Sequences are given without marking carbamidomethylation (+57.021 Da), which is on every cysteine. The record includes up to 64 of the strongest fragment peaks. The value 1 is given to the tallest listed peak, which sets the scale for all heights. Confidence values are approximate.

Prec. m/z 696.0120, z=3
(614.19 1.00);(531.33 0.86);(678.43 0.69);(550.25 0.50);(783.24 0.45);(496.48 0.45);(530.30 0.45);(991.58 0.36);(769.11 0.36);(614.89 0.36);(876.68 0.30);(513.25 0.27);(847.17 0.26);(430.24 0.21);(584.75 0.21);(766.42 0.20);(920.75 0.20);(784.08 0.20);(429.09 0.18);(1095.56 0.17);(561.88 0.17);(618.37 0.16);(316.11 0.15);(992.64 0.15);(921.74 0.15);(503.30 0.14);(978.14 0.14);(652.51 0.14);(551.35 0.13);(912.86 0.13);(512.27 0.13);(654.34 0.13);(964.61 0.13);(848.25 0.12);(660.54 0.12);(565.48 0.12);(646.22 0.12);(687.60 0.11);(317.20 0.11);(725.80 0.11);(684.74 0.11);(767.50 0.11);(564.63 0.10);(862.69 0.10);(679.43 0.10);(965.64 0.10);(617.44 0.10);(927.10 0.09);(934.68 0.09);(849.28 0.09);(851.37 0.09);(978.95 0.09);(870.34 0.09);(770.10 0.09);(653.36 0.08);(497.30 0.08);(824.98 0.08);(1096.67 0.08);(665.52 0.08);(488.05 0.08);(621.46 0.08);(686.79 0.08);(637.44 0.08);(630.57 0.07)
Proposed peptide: MDFKDTLLMPKTDFPMR (confidence 99%)
Modifications: none
Chemical formula: C93H148N22O26S3
Calculated mass: 2085.0097 Da
Error: +2.1 ppm
Protein match: Isoleucine--tRNA ligase (ileS, Q45477)
Residues: 1-17
Stretches of unproven order: T6-L7, P10-K11, F14-R17
Marked peaks:
mz,ion
496.48,y8^2
550.25,y4
551.35,y4+i
561.88,y9^2
614.19,y15^3
618.37,y10^2
637.44,b5
665.52,y5
725.80,y12^2
766.42,y6
767.50,y6+i
769.11,b13^2
783.24,y13^2
847.17,y14^2
851.37,b7
920.75,y15^2
964.61,b8
965.64,b8+i
978.14,y16^2
991.58,y8
992.64,y8+i
1095.56,b9
1096.67,b9+i

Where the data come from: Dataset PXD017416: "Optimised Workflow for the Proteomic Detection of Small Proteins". The sample originates from Bacillus subtilis subsp. subtilis str. 168. Experimental condition: strain: 168 trp+; material: cells (intracellular proteins); extract: Arg-C digest; method: LTQ Orbitrap Elite, CID. Fragment ions were generated by CID. The fragment scans are low resolution (about ±0.5 m/z).